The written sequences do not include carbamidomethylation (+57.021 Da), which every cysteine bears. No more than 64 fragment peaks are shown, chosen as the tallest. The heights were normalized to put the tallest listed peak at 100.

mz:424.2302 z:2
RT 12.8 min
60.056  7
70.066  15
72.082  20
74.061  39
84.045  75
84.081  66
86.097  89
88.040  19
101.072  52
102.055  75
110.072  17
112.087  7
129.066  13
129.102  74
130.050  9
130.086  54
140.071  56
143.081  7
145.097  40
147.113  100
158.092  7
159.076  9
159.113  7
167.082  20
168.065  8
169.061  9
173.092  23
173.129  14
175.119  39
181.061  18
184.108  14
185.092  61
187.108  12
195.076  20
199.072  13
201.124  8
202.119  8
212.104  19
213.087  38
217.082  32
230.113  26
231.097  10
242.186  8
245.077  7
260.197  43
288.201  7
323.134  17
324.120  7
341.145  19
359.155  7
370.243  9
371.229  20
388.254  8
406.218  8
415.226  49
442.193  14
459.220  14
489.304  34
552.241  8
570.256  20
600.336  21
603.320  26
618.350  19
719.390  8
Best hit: QTETQLK
Assignment confidence: confident, 99%
Modifications: none; Chemical formula: C35H62N10O14; Monoisotopic mass: 846.4447 Da; Explained intensity: 61%; Cleavages seen: 6 of 6
Fragment ions:
147.113 y1
86.097 imm. L/I
84.045 imm. E-H2O
102.055 imm. E
129.102 y1-H2O
84.081 imm. K-NH3
130.086 y1-NH3
101.072 a1
415.226 parent-H2O++
260.197 y2
74.061 imm. T
213.087 b2-NH3
489.304 y4
230.113 b2
600.336 y5-H2O
570.256 b5-H2O
371.229 y3-NH3
618.350 y5
212.104 b2-H2O
341.145 b3-H2O
442.193 b4-H2O
370.243 y3-H2O
388.254 y3
202.119 a2
242.186 y2-H2O
719.390 y6
359.155 b3

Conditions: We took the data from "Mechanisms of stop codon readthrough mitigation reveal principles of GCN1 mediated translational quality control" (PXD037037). Organisms in this study: Caenorhabditis elegans and Homo sapiens. Enzyme: trypsin. Run on Q Exactive HF, fragmented with HCD.